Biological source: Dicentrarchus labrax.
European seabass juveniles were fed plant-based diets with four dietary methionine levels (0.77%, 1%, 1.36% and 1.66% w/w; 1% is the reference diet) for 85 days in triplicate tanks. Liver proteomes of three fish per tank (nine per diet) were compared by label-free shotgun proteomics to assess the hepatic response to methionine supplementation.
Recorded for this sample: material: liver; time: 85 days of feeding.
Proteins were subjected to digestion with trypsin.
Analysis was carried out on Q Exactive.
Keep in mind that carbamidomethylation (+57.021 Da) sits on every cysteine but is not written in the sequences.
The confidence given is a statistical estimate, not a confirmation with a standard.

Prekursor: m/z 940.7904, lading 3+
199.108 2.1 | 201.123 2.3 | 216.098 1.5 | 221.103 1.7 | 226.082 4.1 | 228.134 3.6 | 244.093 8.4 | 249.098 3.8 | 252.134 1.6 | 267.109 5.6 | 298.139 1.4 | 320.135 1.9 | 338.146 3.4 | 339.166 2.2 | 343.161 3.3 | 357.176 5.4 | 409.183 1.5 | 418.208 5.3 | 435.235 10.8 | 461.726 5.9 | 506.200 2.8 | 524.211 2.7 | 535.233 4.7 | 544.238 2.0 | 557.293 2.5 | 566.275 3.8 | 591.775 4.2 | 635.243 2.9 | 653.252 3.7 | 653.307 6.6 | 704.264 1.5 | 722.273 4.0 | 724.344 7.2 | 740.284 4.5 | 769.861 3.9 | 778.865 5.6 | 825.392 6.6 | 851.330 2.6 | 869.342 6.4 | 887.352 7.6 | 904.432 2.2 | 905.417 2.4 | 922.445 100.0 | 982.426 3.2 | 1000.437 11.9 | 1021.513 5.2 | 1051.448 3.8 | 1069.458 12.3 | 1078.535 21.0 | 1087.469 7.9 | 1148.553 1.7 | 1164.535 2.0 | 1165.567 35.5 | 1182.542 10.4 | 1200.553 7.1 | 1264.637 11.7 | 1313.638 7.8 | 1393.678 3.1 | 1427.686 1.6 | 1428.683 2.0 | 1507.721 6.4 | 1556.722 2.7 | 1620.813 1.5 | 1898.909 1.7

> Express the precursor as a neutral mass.
2819.349 Da, the result of (m/z minus 1.00728) times 3.

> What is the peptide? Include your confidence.
  EHAADESFLSLLNEVSGVPTASMPYR [confident]

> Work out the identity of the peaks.
internal PT	199.108
internal LS	201.123
internal NE-28	216.098
internal NE-18	226.082
internal LN	228.134
internal NE	244.093
b2-18	249.098
b2	267.109
b3-18	320.135
b3	338.146
internal LNE-18	339.166
internal NEV	343.161
internal LNE	357.176
b4	409.183
y3-17	418.208
y3	435.235
y8(2+)	461.726
b5-18	506.200
b5	524.211
b10-18(2+)	535.233
b10(2+)	544.238
y4	566.275
b11-18(2+)	591.775
b6-18	635.243
b6	653.252
y5	653.307
b7-18	722.273
y6	724.344
b7	740.284
b14-18(2+)	769.861
b14(2+)	778.865
y7	825.392
b8-18	869.342
b8	887.352
y8-18	904.432
y8-17	905.417
y8	922.445
b9-18	982.426
b9	1000.437
y9	1021.513
b10-18	1069.458
y10	1078.535
b10	1087.469
y11	1165.567
b11-18	1182.542
b11	1200.553
y12	1264.637
b12	1313.638
y13	1393.678
b13	1427.686
b13 iso1	1428.683
y14	1507.721
b14	1556.722
y15	1620.813
b18	1898.909

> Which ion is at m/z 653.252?
The signal at m/z 653.252 is annotated b6: the first 6 residues (EHAADE), charge 1+.

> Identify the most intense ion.
m/z: 922.445 | Ion: y8 | Description: the last 8 residues (PTASMPYR), charge 1+

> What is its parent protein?
Fatty acid synthase (A0A8C4H7B7), residues 479 to 504 (other genes whose proteins hold it: 5).